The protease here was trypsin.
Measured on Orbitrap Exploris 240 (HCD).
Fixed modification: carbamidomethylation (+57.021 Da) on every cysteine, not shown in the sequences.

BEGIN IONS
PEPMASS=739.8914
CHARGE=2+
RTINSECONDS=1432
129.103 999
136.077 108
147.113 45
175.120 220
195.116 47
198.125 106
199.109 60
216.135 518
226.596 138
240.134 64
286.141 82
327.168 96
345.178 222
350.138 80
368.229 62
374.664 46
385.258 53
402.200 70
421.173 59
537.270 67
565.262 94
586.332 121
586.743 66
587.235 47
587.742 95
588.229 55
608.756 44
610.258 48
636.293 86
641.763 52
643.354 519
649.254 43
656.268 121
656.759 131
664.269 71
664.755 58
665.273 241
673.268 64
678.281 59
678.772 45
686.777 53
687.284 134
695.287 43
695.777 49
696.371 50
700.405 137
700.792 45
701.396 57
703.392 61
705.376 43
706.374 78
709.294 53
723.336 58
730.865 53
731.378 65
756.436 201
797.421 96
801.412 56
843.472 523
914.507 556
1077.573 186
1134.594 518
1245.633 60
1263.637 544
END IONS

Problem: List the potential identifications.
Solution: SKEGYASIGGGSPLR
ID confidence: 99%

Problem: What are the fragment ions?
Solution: 136.077 [imm. Y], 175.120 [y1], 198.125 [b2-H2O], 199.109 [b2-NH3], 216.135 [b2], 327.168 [b3-H2O], 345.178 [b3], 350.138 [internal EGY], 368.229 [y3-NH3], 385.258 [y3], 402.200 [b4], 421.173 [internal EGYA], 537.270 [a5], 565.262 [b5], 586.332 [y6], 643.354 [y7], 696.371 [y14²⁺], 723.336 [b7], 731.378 [prec-NH3²⁺], 756.436 [y8], 843.472 [y9], 914.507 [y10], 1077.573 [y11], 1134.594 [y12], 1245.633 [y13-H2O], 1263.637 [y13]

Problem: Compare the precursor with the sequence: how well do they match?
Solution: Expected m/z 739.8835; deviation +10.6 ppm.

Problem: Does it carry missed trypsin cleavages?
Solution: Missed after K2; count 1.